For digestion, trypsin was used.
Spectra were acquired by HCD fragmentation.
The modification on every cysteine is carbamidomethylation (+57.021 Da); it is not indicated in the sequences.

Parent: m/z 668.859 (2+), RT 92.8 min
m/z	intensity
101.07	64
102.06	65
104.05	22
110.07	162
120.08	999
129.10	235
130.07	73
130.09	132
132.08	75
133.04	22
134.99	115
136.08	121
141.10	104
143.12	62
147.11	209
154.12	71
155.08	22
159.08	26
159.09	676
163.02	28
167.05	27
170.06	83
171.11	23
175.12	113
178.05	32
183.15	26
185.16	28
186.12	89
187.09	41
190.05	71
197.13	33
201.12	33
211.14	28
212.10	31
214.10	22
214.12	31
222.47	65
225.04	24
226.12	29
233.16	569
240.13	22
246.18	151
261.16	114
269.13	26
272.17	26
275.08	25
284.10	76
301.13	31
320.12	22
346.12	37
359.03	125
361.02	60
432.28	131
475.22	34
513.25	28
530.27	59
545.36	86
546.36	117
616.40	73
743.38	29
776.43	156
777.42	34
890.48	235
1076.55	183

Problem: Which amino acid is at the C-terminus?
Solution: Lysine, written K.

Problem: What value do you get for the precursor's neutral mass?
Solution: Subtract 1.00728 from the m/z and multiply the result by 2: 1335.703 Da.

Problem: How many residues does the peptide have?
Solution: Peptide length = 11 residues.

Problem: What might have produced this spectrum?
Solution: FLWNCALSVVK
Conf.: 99%

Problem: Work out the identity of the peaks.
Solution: 147.11 (y1 +K), 246.18 (y2 +V), 432.28 (y4 +SV), 545.36 (y5 +L), 616.40 (y6 +A), 776.43 (y7 +C), 890.48 (y8 +N), 1076.55 (y9 +W), 261.16 (b2 +FL), 129.10 (y1-H2O), 130.09 (y1-NH3), 530.27 (y9-NH3^2+), 233.16 (a2), 201.12 (int. LS), 275.08 (int. NC), 301.13 (int. WN), 346.12 (int. NCA), 120.08 (immonium F), 133.04 (immonium C(cam)), 159.09 (immonium W)

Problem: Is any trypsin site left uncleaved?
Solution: Missed sites: 0.